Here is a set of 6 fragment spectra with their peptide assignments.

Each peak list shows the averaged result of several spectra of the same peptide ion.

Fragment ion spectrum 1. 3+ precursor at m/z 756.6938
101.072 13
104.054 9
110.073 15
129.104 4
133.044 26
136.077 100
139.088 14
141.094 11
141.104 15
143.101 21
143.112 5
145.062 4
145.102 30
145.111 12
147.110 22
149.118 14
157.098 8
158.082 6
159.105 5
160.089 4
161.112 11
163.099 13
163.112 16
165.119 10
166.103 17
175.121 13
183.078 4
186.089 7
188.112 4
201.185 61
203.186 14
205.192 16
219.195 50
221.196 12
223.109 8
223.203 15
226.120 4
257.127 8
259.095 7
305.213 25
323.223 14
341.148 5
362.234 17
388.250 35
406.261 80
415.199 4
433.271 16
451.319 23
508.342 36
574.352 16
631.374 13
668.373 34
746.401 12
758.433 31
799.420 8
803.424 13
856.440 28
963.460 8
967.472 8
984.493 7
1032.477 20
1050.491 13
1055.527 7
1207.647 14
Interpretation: [iTRAQ8plex]-TPAGN[Deamidated]GC[Carbamidomethyl]SYAQGMC[Carbamidomethyl]GK[iTRAQ8plex]
Probability: 0.99
Assigned peaks:
101.072  immonium Q
104.054  immonium M
133.044  immonium C(cam)
136.077  immonium Y
226.120  internal PAG
257.127  internal AQG
305.213  whole tag
341.148  internal PAGN[Deamidated]
406.261  b1
451.319  y1
508.342  y2
574.352  b3
631.374  b4
668.373  y3
746.401  b5
799.420  y4
803.424  b6
856.440  y5
963.460  b7
967.472  y6-17
984.493  y6
1032.477  b8-18
1050.491  b8
1055.527  y7

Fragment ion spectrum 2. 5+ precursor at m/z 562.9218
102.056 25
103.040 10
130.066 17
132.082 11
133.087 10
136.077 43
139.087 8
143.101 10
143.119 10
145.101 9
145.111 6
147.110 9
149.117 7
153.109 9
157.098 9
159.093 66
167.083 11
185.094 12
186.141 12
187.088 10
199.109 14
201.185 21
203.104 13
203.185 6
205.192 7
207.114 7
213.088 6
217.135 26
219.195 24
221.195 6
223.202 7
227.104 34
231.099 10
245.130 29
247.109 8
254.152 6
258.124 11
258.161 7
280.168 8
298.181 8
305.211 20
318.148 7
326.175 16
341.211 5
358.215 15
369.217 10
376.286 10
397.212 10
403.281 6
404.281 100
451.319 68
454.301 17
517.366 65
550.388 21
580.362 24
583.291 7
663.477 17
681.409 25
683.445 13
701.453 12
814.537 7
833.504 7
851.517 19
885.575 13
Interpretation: [iTRAQ8plex]-VIPSIAYTEPEVAWVGLTEK[iTRAQ8plex]
Probability: 0.90
Assigned peaks:
102.056  immonium E
136.077  immonium Y
157.098  internal VG
159.093  immonium W
167.083  internal PS-18
185.094  internal PS
199.109  internal EP-28
203.104  internal TE-28
213.088  internal TE-18
227.104  internal EP
231.099  internal TE
258.124  internal AW
280.168  internal IPS-18
298.181  internal IPS
305.211  whole tag
326.175  internal PEV
341.211  y3^2+
369.217  internal PSIA
376.286  a1
397.212  internal PEVA
404.281  b1
451.319  y1
517.366  b2
580.362  y2
583.291  internal PEVAW
681.409  y3
683.445  b4-18
701.453  b4
814.537  b5
833.504  y5-18
851.517  y5
885.575  b6

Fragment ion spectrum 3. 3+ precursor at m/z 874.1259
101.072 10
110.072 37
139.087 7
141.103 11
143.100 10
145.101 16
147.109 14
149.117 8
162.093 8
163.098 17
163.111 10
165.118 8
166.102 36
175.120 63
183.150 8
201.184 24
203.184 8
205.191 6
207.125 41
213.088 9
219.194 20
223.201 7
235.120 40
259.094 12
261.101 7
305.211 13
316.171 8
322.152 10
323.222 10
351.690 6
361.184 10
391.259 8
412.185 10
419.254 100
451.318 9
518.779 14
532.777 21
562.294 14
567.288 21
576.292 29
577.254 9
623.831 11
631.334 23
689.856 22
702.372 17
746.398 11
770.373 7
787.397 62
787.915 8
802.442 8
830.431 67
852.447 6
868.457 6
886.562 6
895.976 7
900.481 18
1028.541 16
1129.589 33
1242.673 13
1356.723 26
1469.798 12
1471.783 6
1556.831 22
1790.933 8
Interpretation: [iTRAQ8plex]-NPDAQPHSINLTQLPISEADR
Probability: 0.99
Assigned peaks:
101.072  immonium Q
110.072  immonium H
175.120  y1
207.125  internal PH-28
213.088  internal PD
235.120  internal PH
305.211  whole tag
322.152  internal PHS
361.184  y3
391.259  a1
412.185  internal PDAQ
419.254  b1
532.777  b7^2+
567.288  b8-18^2+
576.292  b8^2+
577.254  y5
623.831  b9-18^2+
631.334  b3
689.856  b10^2+
702.372  b4
746.398  b11^2+
770.373  y7-17
787.397  y7
787.915  b12-18^2+
802.442  a5
830.431  b5
868.457  precursor-17^3+
895.976  y16^2+
900.481  y8
1028.541  y9
1129.589  y10
1242.673  y11
1356.723  y12
1469.798  y13
1556.831  y14
1790.933  y16

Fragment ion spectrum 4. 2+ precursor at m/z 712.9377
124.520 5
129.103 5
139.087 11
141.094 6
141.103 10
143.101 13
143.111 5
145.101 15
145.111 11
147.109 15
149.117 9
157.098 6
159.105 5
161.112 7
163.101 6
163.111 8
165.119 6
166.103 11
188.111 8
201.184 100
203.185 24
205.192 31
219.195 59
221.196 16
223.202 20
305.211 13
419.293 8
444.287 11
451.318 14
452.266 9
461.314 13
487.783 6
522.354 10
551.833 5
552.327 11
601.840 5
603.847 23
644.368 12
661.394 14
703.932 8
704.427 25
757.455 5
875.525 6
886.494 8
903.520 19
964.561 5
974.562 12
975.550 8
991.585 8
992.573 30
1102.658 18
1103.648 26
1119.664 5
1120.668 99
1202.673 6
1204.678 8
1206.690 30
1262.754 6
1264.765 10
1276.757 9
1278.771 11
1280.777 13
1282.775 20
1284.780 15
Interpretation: [iTRAQ8plex]-RAELEAK[iTRAQ8plex]
Probability: 0.98
Assigned peaks:
305.211  whole tag
451.318  y1
452.266  b5^2+
461.314  b1
487.783  b6^2+
522.354  y2
644.368  b3-17
661.394  b3
703.932  precursor-18^2+
704.427  precursor-17^2+
757.455  b4-17
875.525  a5
886.494  b5-17
903.520  b5
964.561  y6
974.562  b6
975.550  b6 iso1

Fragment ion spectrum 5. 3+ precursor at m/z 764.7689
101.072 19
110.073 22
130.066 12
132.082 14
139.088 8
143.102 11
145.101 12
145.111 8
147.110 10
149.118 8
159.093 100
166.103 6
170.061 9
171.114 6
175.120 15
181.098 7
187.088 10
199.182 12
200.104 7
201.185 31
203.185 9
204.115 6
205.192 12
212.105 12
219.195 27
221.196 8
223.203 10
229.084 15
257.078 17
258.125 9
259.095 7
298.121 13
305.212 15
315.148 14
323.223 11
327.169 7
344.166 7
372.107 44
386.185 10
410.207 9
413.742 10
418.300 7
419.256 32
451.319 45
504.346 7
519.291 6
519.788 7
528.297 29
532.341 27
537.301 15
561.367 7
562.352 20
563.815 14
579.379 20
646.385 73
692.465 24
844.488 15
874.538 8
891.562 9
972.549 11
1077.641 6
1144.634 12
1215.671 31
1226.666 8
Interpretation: [iTRAQ8plex]-NINPTQTAAWQALQK[iTRAQ8plex]
Probability: 0.99
Assigned peaks:
101.072  immonium Q
159.093  immonium W
200.104  internal QA
212.105  internal NP
258.125  internal AW
305.212  whole tag
315.148  internal WQ
327.169  internal PTQ
386.185  internal AWQ
419.256  b1
451.319  y1
504.346  a2
532.341  b2
561.367  y2-18
562.352  y2-17
579.379  y2
646.385  b3
692.465  y3
844.488  b5
874.538  y5-17
891.562  y5
972.549  b6
1077.641  y6
1144.634  b8
1215.671  b9

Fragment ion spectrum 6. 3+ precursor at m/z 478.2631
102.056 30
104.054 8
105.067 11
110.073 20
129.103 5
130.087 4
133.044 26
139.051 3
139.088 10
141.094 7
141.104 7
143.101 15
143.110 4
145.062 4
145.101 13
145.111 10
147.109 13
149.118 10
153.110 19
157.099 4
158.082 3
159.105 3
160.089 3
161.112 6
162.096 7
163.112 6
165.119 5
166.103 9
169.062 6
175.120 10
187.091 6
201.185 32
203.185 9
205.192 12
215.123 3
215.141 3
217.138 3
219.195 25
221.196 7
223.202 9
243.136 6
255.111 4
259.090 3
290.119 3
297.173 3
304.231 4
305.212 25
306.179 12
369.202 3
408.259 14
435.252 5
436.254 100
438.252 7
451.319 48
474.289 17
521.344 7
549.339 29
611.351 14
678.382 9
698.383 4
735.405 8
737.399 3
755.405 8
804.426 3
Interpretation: [iTRAQ8plex]-MIEGSC[Carbamidomethyl]K[iTRAQ8plex]
Probability: 0.99
Assigned peaks:
102.056  immonium E
104.054  immonium M
133.044  immonium C(cam)
305.212  whole tag
306.179  y2^2+
369.202  y4-18^2+
408.259  a1
436.254  b1
451.319  y1
521.344  a2
549.339  b2
611.351  y2
678.382  b3
698.383  y3
735.405  b4
737.399  y4-18
755.405  y4
804.426  b5-18

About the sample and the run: The material is from Escherichia coli. Fragment ions were generated by HCD.